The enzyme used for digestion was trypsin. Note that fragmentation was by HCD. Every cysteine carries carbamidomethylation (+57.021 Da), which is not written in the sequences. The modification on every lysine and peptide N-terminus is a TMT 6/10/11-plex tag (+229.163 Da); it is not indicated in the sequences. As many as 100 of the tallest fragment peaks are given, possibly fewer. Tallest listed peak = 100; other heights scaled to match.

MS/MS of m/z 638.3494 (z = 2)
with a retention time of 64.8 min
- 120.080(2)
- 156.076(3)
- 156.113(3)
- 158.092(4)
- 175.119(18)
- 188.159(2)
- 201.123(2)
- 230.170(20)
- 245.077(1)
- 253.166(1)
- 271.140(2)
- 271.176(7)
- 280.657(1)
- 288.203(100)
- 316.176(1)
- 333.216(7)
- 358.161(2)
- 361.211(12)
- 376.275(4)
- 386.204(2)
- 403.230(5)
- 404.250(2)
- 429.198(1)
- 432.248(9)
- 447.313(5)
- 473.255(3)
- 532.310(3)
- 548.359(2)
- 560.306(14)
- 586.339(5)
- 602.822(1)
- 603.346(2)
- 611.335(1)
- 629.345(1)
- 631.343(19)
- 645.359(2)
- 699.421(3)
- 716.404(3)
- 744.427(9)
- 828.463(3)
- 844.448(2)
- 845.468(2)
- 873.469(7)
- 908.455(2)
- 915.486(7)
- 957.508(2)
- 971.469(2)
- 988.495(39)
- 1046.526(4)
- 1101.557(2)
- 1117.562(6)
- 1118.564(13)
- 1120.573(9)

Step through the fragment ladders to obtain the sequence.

Charge 2+ and m/z 638.3494 put the neutral mass of the precursor at 1274.684 Da.

y ladder from the C-terminus, baseline water + proton = 19.018:
y1 175.119: +156.101 = R
y2 288.203: +113.084 = L/I
y3 403.230: +115.027 = D
y5 645.359: +242.129 = perhaps E + L/I (order unknown)
y7 844.448: +199.089 = perhaps A + Q (order unknown)
y8 915.486: +71.038 = A
From the last y ion up to MH+: 360.21 = M with the terminal +229.16

We read the b series from the N-terminus, starting from a proton (1.007):
b1 361.211: +360.204 = M with the terminal +229.16
b2 432.248: +71.037 = A
b3 560.306: +128.058 = Q
b4 631.343: +71.037 = A
b5 744.427: +113.084 = L/I
b6 873.469: +129.042 = E
b7 988.495: +115.026 = D
What remains between the final b ion and the whole peptide (MH+, less water)? 269.19 = perhaps L/I + R (order unknown)

Peptide match MAQALEDLR; calc. mass 1274.686 Da. Caveat: nothing in these steps tells L from I.

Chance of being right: 99%
Annotated peaks: 288.203 y(2) | 988.495 b(7) | 230.170 whole tag | 631.343 b(4) | 175.119 y(1) | 560.306 b(3) | 361.211 b(1) | 432.248 b(2) | 744.427 b(5) | 873.469 b(6) | 915.486 y(8) | 271.176 y(2)-NH3 | 333.216 a(1) | 403.230 y(3) | 158.092 y(1)-NH3 | 532.310 a(3) | 603.346 a(4) | 404.250 a(2) | 386.204 y(3)-NH3 | 844.448 y(7) | 358.161 LED internal | 645.359 y(5) | 971.469 b(7)-NH3 | 271.140 AQA internal | 629.345 precursor-H2O++ | 245.077 ED internal | 429.198 ALED internal